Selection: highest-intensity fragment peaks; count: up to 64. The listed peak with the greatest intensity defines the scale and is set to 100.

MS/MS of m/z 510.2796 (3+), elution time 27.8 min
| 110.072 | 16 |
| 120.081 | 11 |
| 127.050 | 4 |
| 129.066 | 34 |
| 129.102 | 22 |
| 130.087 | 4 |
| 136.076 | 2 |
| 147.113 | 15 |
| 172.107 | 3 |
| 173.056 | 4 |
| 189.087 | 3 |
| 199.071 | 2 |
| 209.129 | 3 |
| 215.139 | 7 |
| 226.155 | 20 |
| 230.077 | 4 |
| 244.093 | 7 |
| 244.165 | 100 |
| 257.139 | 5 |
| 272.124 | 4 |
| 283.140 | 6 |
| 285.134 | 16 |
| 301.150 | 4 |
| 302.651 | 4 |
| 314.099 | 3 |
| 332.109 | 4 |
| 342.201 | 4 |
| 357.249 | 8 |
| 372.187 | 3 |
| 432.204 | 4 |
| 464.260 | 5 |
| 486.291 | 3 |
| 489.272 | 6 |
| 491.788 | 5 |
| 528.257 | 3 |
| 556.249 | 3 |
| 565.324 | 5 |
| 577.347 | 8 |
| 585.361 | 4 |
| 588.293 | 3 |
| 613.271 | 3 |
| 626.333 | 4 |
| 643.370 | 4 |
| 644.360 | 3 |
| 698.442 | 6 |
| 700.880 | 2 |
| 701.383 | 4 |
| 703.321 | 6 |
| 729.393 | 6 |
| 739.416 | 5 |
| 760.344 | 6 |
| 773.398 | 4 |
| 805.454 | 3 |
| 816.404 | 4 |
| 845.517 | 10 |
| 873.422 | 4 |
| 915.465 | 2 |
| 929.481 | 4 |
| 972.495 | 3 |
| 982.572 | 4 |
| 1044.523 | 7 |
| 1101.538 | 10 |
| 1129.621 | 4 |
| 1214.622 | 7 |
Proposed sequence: AGDGVFHFIVEIPK
Confidence: confident, 99%
Alternatives: -
Modifications: none; Calculated monoisotopic mass: 1527.8086 Da; Matched intensity: 70%; Bond coverage: 12 of 13; Protein: inorganic diphosphatase (LOC100829807, I1IET3); Location: 89-102; Precursor neutral mass: 1527.817 Da
Interpreted peaks: [(110.07, "immonium H"), (120.08, "immonium F"), (129.07, "b2"), (129.10, "y1-H2O"), (130.09, "y1-NH3"), (147.11, "y1"), (173.06, "internal GD"), (226.16, "y2-H2O"), (230.08, "internal GDG"), (244.09, "b3"), (244.17, "y2"), (257.14, "internal FH-CO"), (272.12, "internal DGV"), (285.13, "internal FH"), (342.20, "internal IVE"), (357.25, "y3"), (432.20, "internal FHF"), (486.29, "y4"), (489.27, "internal FIVE"), (491.79, "y8++"), (565.32, "y9++"), (585.36, "y5"), (643.37, "y11++"), (698.44, "y6"), (700.88, "y12++"), (701.38, "y12++ isotope"), (729.39, "y13++"), (845.52, "y7"), (982.57, "y8")]

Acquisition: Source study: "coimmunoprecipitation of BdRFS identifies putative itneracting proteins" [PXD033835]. Taxon: Brachypodium distachyon. Sample details: material: leaf; health: healthy; extract: co-immunoprecipitation eluate, in-gel trypsin digest. The protease used was trypsin. MS/MS on Q Exactive HF, fragmentation by HCD.